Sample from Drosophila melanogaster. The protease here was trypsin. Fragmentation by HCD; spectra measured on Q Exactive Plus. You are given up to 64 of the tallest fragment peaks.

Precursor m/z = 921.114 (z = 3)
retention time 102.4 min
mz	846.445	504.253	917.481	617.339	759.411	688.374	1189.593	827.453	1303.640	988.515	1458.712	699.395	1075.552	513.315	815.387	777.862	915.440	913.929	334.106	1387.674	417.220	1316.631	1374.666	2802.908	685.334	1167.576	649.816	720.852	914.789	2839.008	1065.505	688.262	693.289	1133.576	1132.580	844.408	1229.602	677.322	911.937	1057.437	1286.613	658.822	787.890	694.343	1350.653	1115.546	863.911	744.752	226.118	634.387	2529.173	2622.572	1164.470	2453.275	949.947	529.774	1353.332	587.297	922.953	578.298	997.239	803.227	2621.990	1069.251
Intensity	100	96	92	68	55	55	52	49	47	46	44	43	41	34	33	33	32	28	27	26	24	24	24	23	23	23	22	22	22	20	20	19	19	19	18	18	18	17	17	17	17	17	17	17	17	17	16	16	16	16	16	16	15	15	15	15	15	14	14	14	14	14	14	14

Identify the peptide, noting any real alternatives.
RIGSVWQGSGSNSAANGGSAASAAISQNR, 99%

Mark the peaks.
- 417.220: y3
- 504.253: y4
- 617.339: y5
- 688.374: y6
- 759.411: y7
- 846.445: y8
- 917.481: y9
- 988.515: y10
- 1075.552: y11
- 1132.580: y12
- 1189.593: y13
- 1303.640: y14
- 1374.666: y15
- 513.315: b5
- 699.395: b6
- 827.453: b7
- 1229.602: b12
- 1316.631: b13
- 658.822: b13++
- 1387.674: b14
- 694.343: b14++
- 1458.712: b15
- 815.387: b17++
- 1286.613: y14-NH3
- 649.816: b13-H2O++
- 685.334: b14-H2O++
- 720.852: b15-H2O++
- 913.929: b20-H2O++
- 949.947: b21-NH3++
- 915.440: p-NH3+++
- 1133.576: y12 iso1